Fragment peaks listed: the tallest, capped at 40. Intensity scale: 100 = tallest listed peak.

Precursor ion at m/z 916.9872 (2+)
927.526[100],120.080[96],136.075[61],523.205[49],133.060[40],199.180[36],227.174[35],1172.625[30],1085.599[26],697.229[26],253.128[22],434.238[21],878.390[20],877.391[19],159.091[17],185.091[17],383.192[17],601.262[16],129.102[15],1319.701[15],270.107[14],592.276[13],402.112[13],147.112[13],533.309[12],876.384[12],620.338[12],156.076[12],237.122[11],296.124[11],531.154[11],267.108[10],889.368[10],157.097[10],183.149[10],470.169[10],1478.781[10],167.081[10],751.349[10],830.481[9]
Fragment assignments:
imm F	120.080
y1-H2O	129.102
y1	147.112
imm W	159.091
a2	199.180
b2	227.174
y3	434.238
y4	533.309
y5	620.338
y7	830.481
y8	927.526
y10	1085.599
y11	1172.625
y12	1319.701
Best candidate: ILEGTFSGTPPISVTWK
P(correct): 99%
Modifications: none
Elemental formula: C86H133N19O25
Theoretical neutral mass: 1831.9720 Da
Share of listed intensity explained: 49%
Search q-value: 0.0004
Protein match: Titin (Ttn, A2ASS6)
Protein positions: 8774-8790
Species: Mus musculus
Precursor neutral mass: 1831.960 Da
Specificity: one end was not made by the enzyme
Stretches of unproven order: E3-T5, G8-T9, P11-I12, T15-W16

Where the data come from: In terms of species, the sample is from Mus musculus. Proteins were digested with trypsin. The instrument in this experiment was Q Exactive HF; ions were fragmented by HCD.